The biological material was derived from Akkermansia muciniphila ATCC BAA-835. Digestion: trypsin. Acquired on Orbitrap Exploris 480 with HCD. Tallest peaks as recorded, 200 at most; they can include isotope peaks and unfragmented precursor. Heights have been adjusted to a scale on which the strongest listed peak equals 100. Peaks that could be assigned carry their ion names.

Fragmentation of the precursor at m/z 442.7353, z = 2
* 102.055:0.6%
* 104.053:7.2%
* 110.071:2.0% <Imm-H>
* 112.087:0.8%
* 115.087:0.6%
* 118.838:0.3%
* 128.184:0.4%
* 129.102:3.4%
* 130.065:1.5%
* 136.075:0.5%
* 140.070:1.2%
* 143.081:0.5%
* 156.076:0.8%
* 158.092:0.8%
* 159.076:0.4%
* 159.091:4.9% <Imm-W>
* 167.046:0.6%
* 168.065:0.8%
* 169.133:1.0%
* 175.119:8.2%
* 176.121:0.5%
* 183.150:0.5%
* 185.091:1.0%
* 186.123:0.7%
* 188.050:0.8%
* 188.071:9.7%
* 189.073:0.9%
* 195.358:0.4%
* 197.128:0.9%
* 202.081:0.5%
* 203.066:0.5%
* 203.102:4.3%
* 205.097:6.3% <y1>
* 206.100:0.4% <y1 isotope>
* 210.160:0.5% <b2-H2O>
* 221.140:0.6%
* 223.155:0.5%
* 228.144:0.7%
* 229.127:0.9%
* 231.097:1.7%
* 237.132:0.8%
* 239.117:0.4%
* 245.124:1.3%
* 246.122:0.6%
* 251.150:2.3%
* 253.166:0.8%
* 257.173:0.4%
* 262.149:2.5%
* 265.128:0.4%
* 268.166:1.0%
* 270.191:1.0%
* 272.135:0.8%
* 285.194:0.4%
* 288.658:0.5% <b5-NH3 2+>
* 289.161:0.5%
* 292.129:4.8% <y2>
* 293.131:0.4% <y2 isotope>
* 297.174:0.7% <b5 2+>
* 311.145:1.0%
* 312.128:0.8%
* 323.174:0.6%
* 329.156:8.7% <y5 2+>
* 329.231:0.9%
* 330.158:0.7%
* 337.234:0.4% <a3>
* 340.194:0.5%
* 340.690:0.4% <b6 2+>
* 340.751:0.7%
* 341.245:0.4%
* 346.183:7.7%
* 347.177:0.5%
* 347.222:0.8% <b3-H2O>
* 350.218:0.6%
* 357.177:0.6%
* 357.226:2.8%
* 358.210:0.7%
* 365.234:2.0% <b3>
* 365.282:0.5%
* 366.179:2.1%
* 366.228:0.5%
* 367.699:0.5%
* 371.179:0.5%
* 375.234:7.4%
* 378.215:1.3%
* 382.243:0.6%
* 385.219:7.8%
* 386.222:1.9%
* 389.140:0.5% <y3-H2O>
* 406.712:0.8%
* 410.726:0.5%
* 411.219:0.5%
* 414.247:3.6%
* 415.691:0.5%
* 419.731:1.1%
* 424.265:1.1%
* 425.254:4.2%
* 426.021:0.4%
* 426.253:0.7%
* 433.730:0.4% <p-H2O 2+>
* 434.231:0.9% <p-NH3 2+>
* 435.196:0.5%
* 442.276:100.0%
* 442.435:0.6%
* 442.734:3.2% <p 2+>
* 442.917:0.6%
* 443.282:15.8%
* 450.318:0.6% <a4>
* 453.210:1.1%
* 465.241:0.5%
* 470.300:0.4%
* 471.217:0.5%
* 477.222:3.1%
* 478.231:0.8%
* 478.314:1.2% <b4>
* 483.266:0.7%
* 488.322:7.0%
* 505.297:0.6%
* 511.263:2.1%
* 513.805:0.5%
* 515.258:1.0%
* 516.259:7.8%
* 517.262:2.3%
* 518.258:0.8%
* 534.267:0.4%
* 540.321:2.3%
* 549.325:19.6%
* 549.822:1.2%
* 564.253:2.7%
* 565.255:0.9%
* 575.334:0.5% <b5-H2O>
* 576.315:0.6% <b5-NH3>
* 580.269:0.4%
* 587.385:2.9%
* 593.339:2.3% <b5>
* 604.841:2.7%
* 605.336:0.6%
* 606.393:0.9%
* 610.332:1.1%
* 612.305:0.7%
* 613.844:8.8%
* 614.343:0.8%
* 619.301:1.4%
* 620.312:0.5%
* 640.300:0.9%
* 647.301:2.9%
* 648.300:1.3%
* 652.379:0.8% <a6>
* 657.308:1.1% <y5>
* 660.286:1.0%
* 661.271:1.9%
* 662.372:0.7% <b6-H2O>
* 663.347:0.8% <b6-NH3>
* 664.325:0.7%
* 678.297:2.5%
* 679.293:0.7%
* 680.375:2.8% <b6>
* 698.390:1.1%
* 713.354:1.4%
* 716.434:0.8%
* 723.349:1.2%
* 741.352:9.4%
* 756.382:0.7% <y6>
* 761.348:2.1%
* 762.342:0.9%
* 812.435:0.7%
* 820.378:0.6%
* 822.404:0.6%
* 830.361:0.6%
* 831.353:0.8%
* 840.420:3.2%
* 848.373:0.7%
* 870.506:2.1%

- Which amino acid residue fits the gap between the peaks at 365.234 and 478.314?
  The gap comes to 113.080. The residue that fits is leucine or isoleucine (L/I), residue mass 113.084.

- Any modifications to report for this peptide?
  The answer is no.

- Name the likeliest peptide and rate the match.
  KVHLDSW, 0.99
Likely interfering peptide: RLDMMNSMGNR (3+, m/z 442.20): y1 175.12, b2 270.19, y2 289.16, y3 346.18, b3 385.22, y4 477.22, b4 516.26, y5 564.25, b5 647.30, y6 678.30, b6 761.35, b7 848.37